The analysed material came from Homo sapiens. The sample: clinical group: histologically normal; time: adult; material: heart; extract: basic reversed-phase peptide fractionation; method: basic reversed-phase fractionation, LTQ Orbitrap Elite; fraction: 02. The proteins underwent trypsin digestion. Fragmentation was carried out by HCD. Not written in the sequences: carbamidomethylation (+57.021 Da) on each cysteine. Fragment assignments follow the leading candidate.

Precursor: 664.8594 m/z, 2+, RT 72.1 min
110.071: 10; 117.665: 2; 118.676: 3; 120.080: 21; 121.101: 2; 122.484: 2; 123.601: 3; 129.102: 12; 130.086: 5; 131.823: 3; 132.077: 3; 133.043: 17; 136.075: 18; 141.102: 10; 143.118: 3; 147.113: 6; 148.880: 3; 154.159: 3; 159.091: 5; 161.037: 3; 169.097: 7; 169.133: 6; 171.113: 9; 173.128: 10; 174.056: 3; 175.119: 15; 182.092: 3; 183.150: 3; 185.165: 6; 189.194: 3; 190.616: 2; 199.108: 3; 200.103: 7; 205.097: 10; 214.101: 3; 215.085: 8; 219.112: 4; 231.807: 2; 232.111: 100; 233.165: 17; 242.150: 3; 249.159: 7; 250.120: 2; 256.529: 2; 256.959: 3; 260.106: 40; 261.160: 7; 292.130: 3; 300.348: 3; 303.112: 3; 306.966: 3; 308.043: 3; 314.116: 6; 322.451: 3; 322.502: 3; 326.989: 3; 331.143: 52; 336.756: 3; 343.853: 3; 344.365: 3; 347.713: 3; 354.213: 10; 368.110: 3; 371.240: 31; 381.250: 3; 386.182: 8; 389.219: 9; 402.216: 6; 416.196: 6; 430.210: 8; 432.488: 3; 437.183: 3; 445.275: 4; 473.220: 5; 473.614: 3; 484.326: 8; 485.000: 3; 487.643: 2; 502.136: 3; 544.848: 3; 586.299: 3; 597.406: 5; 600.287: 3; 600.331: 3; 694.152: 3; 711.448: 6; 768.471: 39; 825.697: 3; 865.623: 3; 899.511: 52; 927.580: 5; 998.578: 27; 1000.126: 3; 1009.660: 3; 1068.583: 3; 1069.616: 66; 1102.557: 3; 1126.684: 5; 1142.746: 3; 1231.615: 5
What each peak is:
175.119  y1
371.240  y3
484.326  y4
597.406  y5
711.448  y6
768.471  y7
899.511  y8
998.578  y9
1069.616  y10
260.106  b2
331.143  b3
430.210  b4
354.213  y3-NH3
347.713  y6-NH3(2+)
133.043  a1
232.111  a2
402.216  a4
143.118  internal VA-CO
171.113  internal VA
303.112  internal MGN
416.196  internal MGNL
Candidate: CVAVMGNLIPVR
Assignment confidence: almost certain, 99%
Monoisotopic mass: 1327.7104 Da; Matched intensity: 58%; Organism: Homo sapiens; Residues whose order the peaks leave open: C1-V2, P10-V11